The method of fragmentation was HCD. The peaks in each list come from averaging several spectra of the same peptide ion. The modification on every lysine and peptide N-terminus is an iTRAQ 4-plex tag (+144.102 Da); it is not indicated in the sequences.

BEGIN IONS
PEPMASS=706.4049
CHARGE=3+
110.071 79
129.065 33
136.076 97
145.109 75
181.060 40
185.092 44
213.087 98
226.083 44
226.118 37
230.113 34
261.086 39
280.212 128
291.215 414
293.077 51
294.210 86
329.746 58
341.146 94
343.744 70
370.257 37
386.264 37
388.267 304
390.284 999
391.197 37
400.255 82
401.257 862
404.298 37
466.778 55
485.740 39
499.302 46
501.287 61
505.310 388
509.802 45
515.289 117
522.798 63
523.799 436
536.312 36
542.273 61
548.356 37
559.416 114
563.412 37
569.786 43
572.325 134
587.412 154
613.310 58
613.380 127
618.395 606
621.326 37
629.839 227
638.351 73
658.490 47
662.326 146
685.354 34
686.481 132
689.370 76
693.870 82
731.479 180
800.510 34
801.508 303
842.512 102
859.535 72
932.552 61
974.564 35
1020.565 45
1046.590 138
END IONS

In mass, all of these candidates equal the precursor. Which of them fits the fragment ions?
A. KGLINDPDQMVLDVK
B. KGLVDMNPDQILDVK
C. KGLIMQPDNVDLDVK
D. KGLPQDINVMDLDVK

Answer B: KGLVDMNPDQILDVK. b and y ions matched to peaks: 6 for A, 21 for B, 6 for C and 6 for D.

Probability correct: 0.99
Peak annotations:
- y1, 291.215
- y2, 390.284
- y3, 505.310
- y4, 618.395
- y5, 731.479
- y6, 859.535
- y7, 974.564
- y8²⁺, 536.312
- b3, 587.412
- b3²⁺, 294.210
- b4, 686.481
- b4²⁺, 343.744
- b5, 801.508
- b5²⁺, 401.257
- b6, 932.552
- b6²⁺, 466.778
- b7, 1046.590
- b7²⁺, 523.799
- b8²⁺, 572.325
- b9²⁺, 629.839
- b10²⁺, 693.870
- y6-NH3, 842.512
- b7-NH3²⁺, 515.289
- b9-NH3²⁺, 621.326
- b10-NH3²⁺, 685.354
- a3, 559.416
- a4, 658.490
- int(PD-CO), 185.092
- int(PD), 213.087
- int(PDQ), 341.146
- intact tag, 145.109